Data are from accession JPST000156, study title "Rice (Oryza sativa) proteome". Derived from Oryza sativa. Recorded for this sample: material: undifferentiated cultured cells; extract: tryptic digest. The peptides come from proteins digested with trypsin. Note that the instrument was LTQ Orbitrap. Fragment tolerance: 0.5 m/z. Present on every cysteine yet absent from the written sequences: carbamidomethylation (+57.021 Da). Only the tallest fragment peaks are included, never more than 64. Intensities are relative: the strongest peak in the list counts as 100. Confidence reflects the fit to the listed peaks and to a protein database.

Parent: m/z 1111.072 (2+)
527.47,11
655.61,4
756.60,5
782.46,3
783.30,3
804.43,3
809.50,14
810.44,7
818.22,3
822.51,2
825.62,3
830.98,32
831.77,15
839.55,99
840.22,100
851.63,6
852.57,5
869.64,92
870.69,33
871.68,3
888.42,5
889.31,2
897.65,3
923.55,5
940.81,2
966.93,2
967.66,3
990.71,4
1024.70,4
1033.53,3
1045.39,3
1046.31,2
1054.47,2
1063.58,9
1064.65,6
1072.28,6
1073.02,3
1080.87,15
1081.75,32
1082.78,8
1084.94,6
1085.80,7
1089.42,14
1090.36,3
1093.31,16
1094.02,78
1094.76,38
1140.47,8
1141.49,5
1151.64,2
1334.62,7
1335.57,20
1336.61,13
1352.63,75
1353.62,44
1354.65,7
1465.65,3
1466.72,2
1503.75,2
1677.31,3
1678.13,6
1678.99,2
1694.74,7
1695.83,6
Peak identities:
* 527.47 = y5
* 655.61 = y6
* 756.60 = y7
* 869.64 = y8
* 1081.75 = y10
* 782.46 = y13 2+
* 839.55 = y14 2+
* 1140.47 = b9
* 1352.63 = b11
* 1465.65 = b12
* 1694.74 = b14
* 851.63 = y8-H2O
* 1063.58 = y10-H2O
* 804.43 = b7-NH3
* 1334.62 = b11-H2O
* 1335.57 = b11-NH3
* 870.69 = y8 iso1
* 1082.78 = y10 iso1
* 1141.49 = b9 iso1
* 1336.61 = b11-NH3 iso1
* 1353.62 = b11 iso1
* 1466.72 = b12 iso1
* 1695.83 = b14 iso1
Candidate: NQVSDNYYRPDLTKPALAR
Confidence: confident
Other contenders: none close
Modifications: none
Chemical formula: C97H153N29O31
Calculated mass: 2220.1287 Da
Intensity explained: 53%
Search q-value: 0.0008
Neutral mass: 2220.129 Da